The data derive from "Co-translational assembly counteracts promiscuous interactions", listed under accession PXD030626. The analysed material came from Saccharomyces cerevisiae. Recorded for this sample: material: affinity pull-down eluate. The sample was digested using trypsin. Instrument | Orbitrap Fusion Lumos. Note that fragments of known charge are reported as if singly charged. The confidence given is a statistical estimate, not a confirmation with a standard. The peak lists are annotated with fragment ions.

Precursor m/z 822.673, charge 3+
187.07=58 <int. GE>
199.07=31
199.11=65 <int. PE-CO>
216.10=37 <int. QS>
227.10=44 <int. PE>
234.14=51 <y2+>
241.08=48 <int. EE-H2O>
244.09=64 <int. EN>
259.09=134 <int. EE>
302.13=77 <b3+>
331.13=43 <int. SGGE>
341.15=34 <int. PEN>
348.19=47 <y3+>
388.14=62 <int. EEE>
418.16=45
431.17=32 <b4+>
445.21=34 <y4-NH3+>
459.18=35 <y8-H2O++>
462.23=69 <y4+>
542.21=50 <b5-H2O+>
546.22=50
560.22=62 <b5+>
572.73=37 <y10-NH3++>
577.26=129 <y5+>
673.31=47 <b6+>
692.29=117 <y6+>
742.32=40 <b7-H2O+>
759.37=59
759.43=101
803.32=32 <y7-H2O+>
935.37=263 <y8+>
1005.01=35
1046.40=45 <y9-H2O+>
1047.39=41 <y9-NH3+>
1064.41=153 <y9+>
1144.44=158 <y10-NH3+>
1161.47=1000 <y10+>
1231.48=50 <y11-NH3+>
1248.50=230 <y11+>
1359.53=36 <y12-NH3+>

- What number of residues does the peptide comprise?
  A total of 23 residues.

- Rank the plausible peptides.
    TAEEELSSGGEQSPENEDDNNSK (0.99)

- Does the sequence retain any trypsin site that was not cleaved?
  No site was missed.